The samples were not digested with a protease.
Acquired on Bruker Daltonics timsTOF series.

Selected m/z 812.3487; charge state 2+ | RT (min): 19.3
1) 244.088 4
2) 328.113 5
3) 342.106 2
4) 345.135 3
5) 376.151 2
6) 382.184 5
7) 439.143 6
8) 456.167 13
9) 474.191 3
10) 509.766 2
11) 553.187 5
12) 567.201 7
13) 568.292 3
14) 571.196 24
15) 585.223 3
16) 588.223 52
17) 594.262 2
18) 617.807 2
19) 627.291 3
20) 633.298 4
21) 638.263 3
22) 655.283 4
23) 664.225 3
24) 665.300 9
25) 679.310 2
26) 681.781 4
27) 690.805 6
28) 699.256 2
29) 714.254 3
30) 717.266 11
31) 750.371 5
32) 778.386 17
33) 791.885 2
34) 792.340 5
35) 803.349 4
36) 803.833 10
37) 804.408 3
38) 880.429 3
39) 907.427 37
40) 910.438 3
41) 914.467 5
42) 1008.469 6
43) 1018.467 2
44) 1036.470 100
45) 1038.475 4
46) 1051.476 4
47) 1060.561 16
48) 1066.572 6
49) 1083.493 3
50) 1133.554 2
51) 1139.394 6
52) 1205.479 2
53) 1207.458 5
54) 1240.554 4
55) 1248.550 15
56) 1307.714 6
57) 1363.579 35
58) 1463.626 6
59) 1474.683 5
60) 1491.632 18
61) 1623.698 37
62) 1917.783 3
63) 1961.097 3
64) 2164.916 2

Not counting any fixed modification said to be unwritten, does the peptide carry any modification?
Modifications to report: none.

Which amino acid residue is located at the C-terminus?
Asparagine (N)

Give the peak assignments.
244.09,y2-NH3
328.11,PDD internal
376.15,y3
382.18,b3
456.17,PDDQ internal
571.20,y5-NH3
588.22,y5
594.26,b5
655.28,PDALEE internal
665.30,b6
681.78,y12-NH3^2
699.26,y6-H2O
717.27,y6
778.39,b7
803.35,precursor-H2O^2
803.83,precursor-NH3^2
907.43,b8
1008.47,a9
1018.47,b9-H2O
1036.47,b9
1248.55,b11
1363.58,b12
1463.63,a13
1491.63,b13
1623.70,precursor

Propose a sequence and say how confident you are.
LMHPDALEEPDDQN
P(correct): 99%

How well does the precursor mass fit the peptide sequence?
-3.3 ppm, based on a calculated m/z of 812.3514.

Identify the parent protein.
Low affinity immunoglobulin gamma Fc region receptor II-b (FCGR2B, P31994), residues 295 to 308.

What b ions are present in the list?
b3, b5, b6, b7, b8, b9, b11, b12 and b13.